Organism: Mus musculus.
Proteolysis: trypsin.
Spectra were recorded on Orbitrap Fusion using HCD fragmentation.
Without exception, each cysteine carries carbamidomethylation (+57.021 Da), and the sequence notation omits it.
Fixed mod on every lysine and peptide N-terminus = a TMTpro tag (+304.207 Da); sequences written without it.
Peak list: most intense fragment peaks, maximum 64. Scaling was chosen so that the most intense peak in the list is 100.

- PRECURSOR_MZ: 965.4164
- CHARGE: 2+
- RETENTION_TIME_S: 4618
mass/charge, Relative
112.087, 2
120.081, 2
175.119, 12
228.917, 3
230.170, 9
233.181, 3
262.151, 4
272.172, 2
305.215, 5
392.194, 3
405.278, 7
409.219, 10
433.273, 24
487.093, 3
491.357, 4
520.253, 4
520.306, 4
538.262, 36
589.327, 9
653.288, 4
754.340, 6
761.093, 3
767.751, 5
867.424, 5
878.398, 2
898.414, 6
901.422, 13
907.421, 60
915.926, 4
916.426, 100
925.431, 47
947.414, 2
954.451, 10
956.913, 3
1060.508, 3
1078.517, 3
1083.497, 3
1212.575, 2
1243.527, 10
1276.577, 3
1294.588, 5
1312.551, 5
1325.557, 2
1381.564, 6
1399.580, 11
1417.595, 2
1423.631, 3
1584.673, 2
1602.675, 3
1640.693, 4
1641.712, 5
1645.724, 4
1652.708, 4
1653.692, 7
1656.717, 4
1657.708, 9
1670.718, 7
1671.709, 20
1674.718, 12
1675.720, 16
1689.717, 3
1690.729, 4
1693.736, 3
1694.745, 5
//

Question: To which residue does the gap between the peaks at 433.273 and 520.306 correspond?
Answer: Observed difference: 87.033. Matching residue: serine (S). Residue mass: 87.032.

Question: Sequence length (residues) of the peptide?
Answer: A total of 13 residues.

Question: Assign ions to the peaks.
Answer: 112.09 [imm. R-NH3], 120.08 [imm. F], 175.12 [y1], 262.15 [y2], 305.22 [tag ion], 392.19 [y3-NH3], 405.28 [a1], 409.22 [y3], 433.27 [b1], 520.25 [y4-H2O], 520.31 [b2], 538.26 [y4], 589.33 [b3-H3PO4], 653.29 [y5], 754.34 [y6], 867.42 [y7], 878.40 [b5-H3PO4], 916.43 [p-H3PO4++], 954.45 [y8], 1078.52 [b7-H3PO4], 1083.50 [y9], 1243.53 [y10], 1294.59 [b9-H3PO4], 1312.55 [y11-H3PO4], 1399.58 [y12-H3PO4], 1423.63 [b10-H3PO4]

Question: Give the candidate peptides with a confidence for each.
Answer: QSS[+79.9663]CESITDEFSR
Match confidence: 0.99